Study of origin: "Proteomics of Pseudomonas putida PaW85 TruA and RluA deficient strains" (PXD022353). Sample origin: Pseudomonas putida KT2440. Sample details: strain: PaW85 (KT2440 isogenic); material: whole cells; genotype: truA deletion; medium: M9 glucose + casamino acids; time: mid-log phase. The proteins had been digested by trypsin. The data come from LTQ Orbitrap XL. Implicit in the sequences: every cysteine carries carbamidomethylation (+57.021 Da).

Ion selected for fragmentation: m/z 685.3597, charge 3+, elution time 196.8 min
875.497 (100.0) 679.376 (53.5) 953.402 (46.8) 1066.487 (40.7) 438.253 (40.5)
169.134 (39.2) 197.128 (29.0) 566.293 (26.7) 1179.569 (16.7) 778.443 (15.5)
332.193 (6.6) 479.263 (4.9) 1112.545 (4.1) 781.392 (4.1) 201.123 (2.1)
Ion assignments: y3 at 332.193, y4 at 479.263, y5 at 566.293, y6 at 679.376, y7 at 778.443, y8 at 875.497, y8++ at 438.253, b8 at 953.402, b9 at 1066.487, b10 at 1179.569, y2-NH3 at 201.123, internal-PV-CO at 169.134, internal-PV at 197.128
Peptide matches:
1) KMFSNTEDLLPVISFNAK	0.90
PTMs: none
Formula: C93H148N22O28S
Theoretical neutral mass: 2053.0554 Da
Precursor error: +0.9 ppm
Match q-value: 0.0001
Organism: Pseudomonas putida
Order not fixed by the main ion series: K1-D8, N16-K18